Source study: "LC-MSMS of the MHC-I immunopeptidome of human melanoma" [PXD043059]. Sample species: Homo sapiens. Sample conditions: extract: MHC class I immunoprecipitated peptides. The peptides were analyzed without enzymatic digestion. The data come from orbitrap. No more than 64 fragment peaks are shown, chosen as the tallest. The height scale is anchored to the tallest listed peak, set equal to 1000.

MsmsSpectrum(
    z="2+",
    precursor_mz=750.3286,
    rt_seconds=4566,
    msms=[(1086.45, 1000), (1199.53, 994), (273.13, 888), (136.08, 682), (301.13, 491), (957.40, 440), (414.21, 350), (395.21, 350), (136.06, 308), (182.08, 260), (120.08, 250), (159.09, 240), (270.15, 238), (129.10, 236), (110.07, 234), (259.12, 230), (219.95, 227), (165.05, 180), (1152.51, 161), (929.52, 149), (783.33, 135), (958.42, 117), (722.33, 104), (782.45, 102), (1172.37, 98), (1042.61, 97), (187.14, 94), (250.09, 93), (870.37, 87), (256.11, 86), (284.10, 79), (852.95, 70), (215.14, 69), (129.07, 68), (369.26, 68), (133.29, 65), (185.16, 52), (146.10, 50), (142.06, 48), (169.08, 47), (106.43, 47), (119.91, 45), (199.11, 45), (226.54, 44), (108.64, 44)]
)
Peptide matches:
1) NWIESSSWDGRY	90%
Mods: none
Molecular formula: C67H90N18O22
Theoretical neutral mass: 1498.6477 Da
Precursor error: -3.4 ppm
Explained intensity: 61%
Observed mass: 1498.643 Da
Residues the ladder does not order: N1-W2, S7-D9, G10-R11
Annotation: 1086.45 -> y9, 1199.53 -> y10, 273.13 -> a2, 136.08 -> imm. Y, 301.13 -> b2, 957.40 -> y8, 414.21 -> b3, 395.21 -> y3, 182.08 -> y1, 159.09 -> imm. W, 783.33 -> y6, 870.37 -> y7, 284.10 -> b2-NH3